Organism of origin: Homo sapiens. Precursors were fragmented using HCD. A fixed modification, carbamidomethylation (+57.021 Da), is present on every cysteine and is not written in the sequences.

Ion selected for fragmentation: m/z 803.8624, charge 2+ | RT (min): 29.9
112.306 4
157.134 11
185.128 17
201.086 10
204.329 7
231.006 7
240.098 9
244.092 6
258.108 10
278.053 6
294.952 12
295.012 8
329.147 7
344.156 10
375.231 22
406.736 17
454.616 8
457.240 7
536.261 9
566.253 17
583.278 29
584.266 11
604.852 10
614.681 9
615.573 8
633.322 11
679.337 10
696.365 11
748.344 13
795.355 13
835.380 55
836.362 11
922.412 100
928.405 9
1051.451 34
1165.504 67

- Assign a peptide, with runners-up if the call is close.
  IAEQNESSDEESLR - 99%

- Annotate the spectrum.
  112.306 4 ?
157.134 11 a2
185.128 17 b2
201.086 10 internal AE
204.329 7 ?
231.006 7 ?
240.098 9 internal EQ-H2O
244.092 6 internal NE
258.108 10 internal EQ
278.053 6 ?
294.952 12 ?
295.012 8 ?
329.147 7 internal AEQ
344.156 10 ?
375.231 22 y3
406.736 17 ?
454.616 8 ?
457.240 7 ?
536.261 9 ?
566.253 17 ?
583.278 29 ?
584.266 11 ?
604.852 10 ?
614.681 9 ?
615.573 8 ?
633.322 11 y5
679.337 10 ?
696.365 11 ?
748.344 13 y6
795.355 13 parent-NH3 2+
835.380 55 y7
836.362 11 ?
922.412 100 y8
928.405 9 ?
1051.451 34 y9
1165.504 67 y10

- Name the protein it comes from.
  DnaJ homolog subfamily C member 1 (DNAJC1, Q96KC8), residues 473 to 486.